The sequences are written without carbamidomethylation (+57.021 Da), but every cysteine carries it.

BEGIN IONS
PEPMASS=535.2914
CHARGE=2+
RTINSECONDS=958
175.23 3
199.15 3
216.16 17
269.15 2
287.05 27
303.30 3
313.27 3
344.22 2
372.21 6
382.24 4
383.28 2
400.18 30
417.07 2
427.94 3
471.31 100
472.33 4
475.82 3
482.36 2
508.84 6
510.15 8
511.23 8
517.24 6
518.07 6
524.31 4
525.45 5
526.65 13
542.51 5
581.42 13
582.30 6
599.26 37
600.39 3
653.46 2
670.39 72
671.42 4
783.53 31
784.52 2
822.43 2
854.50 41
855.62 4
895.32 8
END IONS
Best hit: SQALQAPAQR
Assignment confidence: 0.99
Elemental formula: C44H76N16O15
Calculated mass: 1068.5676 Da
Error: +0.6 ppm
Explained intensity: 89%
Backbone bonds with an ion: 7 of 9
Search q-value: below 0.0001
Observed mass: 1068.568 Da
Order not shown by the fragments: S1-Q2, P7-A8
Ion assignments:
175.23: y1
199.15: b2-NH3
216.16: b2
269.15: b3-H2O
287.05: b3
303.30: y2
372.21: a4
382.24: b4-H2O
400.18: b4
427.94: y8 2+
471.31: y4
472.33: y4 13C
510.15: b5-H2O
524.31: y5-H2O
526.65: precursor-H2O 2+
542.51: y5
581.42: b6-H2O
599.26: b6
600.39: b6 13C
653.46: y6-NH3
670.39: y6
671.42: y6 13C
783.53: y7
784.52: y7 13C
854.50: y8
855.62: y8 13C
895.32: b9

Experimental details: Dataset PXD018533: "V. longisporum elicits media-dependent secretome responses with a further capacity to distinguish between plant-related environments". Organism of origin: Verticillium longisporum. The study compares the secreted proteins (exoproteome) of the vascular plant pathogen Verticillium longisporum grown in different media, including non-plant media, pectin-rich simulated xylem medium and xylem sap extracted from Brassica napus. Pre-grown mycelium was shifted into each medium for four days, and supernatant proteins were analysed by gel-based label-free LC-MS/MS. The sample: strain: Vl43; material: culture supernatant (exoproteome); medium: simulated xylem medium; time: 4 days in test medium after 4 days pre-culture. The sample was digested using trypsin. The peptide ions were fragmented by CID; the mass spectrometer was LTQ Orbitrap Velos. Fragment tolerance: 0.5 m/z.